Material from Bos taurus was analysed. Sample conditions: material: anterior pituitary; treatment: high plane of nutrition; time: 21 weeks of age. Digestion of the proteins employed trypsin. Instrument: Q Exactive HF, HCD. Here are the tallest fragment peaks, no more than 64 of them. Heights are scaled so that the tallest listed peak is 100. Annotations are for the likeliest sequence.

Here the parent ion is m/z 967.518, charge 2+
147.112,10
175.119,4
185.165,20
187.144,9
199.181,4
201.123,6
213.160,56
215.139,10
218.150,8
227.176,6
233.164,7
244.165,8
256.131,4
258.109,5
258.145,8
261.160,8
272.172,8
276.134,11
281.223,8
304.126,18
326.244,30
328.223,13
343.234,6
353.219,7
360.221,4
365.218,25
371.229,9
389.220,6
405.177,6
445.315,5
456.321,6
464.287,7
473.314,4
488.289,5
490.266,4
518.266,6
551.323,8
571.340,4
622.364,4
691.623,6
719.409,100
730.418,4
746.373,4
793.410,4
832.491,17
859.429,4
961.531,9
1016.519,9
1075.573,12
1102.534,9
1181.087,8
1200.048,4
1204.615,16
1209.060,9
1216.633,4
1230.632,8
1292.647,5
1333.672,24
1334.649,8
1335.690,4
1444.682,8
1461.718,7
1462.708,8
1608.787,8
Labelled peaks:
| m/z | ion |
|---|---|
| 147.112 | y(1) |
| 185.165 | a(2) |
| 199.181 | internal LI-CO |
| 201.123 | y(2)-NH3 |
| 213.160 | b(2) |
| 218.150 | y(2) |
| 227.176 | internal LI |
| 233.164 | internal IF-CO |
| 256.131 | internal PAS |
| 258.109 | internal QE |
| 258.145 | internal ASV |
| 261.160 | internal IF |
| 276.134 | internal FQ |
| 326.244 | b(3) |
| 365.218 | y(3) |
| 389.220 | internal IFQ |
| 405.177 | internal FQE |
| 445.315 | a(4) |
| 464.287 | y(4) |
| 473.314 | b(4) |
| 551.323 | y(5) |
| 622.364 | y(6) |
| 719.409 | y(7) |
| 730.418 | b(6) |
| 832.491 | y(8) |
| 961.531 | y(9) |
| 1075.573 | y(10) |
| 1102.534 | b(9) |
| 1204.615 | y(11) |
| 1333.672 | y(12) |
| 1444.682 | y(13)-NH3 |
| 1461.718 | y(13) |
| 1462.708 | y(13) 13C |
| 1608.787 | y(14) |
ID: VLIFQEENEIPASVFAK
ID confidence: almost certain, 99%
Chemical formula: C90H140N20O27
Bonds covered: 15 of 16
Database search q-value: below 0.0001
Organism: Bos taurus
Observed mass: 1933.021 Da
Residues whose order the peaks leave open: V1-L2